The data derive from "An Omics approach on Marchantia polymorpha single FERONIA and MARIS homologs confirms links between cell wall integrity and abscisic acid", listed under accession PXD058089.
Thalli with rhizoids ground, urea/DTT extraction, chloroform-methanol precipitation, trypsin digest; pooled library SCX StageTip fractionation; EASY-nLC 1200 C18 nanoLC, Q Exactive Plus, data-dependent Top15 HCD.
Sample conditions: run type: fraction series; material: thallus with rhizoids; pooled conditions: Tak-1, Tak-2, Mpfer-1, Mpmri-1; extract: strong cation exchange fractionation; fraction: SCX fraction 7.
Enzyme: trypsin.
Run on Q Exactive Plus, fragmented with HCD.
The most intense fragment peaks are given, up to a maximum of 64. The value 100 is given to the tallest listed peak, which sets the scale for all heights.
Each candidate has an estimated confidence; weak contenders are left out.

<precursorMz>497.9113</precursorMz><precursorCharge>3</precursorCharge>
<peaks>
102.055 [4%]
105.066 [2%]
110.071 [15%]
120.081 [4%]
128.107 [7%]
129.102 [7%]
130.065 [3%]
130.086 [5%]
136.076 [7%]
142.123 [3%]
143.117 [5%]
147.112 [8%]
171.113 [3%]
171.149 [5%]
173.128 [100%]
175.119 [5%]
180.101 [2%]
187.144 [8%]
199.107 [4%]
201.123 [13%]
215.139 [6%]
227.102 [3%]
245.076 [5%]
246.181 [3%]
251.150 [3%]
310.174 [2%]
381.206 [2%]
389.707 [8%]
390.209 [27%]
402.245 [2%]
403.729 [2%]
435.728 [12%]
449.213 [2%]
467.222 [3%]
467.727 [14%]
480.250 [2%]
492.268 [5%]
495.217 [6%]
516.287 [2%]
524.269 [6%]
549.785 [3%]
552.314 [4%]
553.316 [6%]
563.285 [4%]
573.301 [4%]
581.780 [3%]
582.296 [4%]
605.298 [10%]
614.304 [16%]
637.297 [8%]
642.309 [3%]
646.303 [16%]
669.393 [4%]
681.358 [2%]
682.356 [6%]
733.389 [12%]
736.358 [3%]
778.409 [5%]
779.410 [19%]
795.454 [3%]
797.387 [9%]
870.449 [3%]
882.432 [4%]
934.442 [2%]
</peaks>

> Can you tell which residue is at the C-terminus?
It is lysine (K).

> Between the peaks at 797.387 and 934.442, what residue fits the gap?
Gap of 137.055 observed, consistent with residue mass 137.059 for histidine (H).

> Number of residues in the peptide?
13 amino acid residues.

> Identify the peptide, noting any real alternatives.
SIEDIHGLM(+15.99)SM(+15.99)VK [99%]

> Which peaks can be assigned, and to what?
147.112  y1
246.181  y2
480.250  y4
797.387  y7
934.442  y8
467.727  y8^2+
524.269  y9^2+
581.780  y10^2+
646.303  y11^2+
201.123  b2
129.102  y1-18
130.086  y1-17
563.285  y5-64
733.389  y7-64
870.449  y8-64
435.728  y8-64^2+
492.268  y9-64^2+
549.785  y10-64^2+
614.304  y11-64^2+
637.297  y11-18^2+
173.128  a2
143.117  internal-GL-28
171.113  internal-GL
245.076  internal-ED
251.150  internal-IH
495.217  internal-EDIH
102.055  immonium E
110.071  immonium H

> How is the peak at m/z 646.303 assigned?
The signal at m/z 646.303 corresponds to y11^2+, namely the last 11 residues (EDIHGLMSMVK), charge 2+.

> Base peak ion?
That's a2 at m/z 173.128, in other words the first 2 residues (SI), charge 1+, minus CO.